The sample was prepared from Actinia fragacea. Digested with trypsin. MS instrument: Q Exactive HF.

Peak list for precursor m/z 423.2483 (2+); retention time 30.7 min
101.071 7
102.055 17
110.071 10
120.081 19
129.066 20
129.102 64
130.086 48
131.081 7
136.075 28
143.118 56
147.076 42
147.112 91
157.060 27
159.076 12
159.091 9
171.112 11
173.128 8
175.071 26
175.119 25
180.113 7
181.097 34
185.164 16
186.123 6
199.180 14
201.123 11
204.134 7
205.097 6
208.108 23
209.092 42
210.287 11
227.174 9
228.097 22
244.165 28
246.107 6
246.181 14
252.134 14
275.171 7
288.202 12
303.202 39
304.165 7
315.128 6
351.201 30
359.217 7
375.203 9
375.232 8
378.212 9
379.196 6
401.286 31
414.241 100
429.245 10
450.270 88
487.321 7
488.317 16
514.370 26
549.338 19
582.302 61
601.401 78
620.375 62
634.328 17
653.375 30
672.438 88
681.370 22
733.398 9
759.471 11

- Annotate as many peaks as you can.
  101.071 a1, 120.081 immonium F, 129.102 y1-18, 130.086 y1-17, 143.118 int(AV-28), 147.112 y1, 171.112 int(AV), 205.097 int(FG), 208.108 b2-18, 209.092 b2-17, 246.181 y2, 275.171 y5(2+), 303.202 y3, 304.165 int(VFG), 359.217 y7(2+), 375.203 int(AVFG), 378.212 b4-18, 379.196 b4-17, 414.241 parent-18(2+), 450.270 y4, 549.338 y5, 582.302 b6-18, 620.375 y6, 681.370 b7-18

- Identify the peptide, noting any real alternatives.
  * QPAVFGVK (secure)
Another precursor seems to contribute: SSASIILR, 2+, precursor 423.76. Ions: 175.071 b2, 175.119 y1, 246.107 b3, 288.202 y2, 401.286 y3, 514.370 y4, 601.401 y5, 672.438 y6, 759.471 y7